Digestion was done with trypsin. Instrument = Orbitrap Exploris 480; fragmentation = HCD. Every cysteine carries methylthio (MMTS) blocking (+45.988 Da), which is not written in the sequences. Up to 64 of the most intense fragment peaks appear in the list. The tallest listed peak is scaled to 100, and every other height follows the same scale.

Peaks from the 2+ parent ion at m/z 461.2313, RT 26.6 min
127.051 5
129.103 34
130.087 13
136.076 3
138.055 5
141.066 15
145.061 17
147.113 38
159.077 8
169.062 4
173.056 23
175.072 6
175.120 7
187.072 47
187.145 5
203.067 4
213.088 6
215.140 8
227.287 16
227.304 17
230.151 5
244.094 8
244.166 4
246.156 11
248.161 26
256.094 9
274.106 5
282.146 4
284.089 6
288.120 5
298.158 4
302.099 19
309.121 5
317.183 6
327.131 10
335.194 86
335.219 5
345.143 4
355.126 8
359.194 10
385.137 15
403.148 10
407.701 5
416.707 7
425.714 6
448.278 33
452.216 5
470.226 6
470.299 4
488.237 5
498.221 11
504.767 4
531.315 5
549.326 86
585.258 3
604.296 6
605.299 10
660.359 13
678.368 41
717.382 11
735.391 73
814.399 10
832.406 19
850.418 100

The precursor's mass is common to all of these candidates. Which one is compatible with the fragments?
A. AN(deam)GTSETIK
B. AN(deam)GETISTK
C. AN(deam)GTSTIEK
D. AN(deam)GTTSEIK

Option B. b and y ions matched to peaks: 8 for A, 11 for B, 8 for C and 8 for D.

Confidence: almost certain
Annotated peaks: 147.113: y(1) | 248.161: y(2) | 335.194: y(3) | 448.278: y(4) | 549.326: y(5) | 678.368: y(6) | 735.391: y(7) | 850.418: y(8) | 425.714: y(8)^2 | 187.072: b(2) | 244.094: b(3) | 129.103: y(1)-H2O | 130.087: y(1)-NH3 | 230.151: y(2)-H2O | 317.183: y(3)-H2O | 531.315: y(5)-H2O | 660.359: y(6)-H2O | 717.382: y(7)-H2O | 359.194: y(7)-H2O^2 | 832.406: y(8)-H2O | 416.707: y(8)-H2O^2 | 169.062: b(2)-H2O | 355.126: b(4)-H2O | 159.077: a(2) | 145.061: internal-N(deam)G-CO | 173.056: internal-N(deam)G | 187.145: internal-TI-CO | 215.140: internal-TI | 284.089: internal-N(deam)GE-H2O | 288.120: internal-GET | 302.099: internal-N(deam)GE | 403.148: internal-N(deam)GET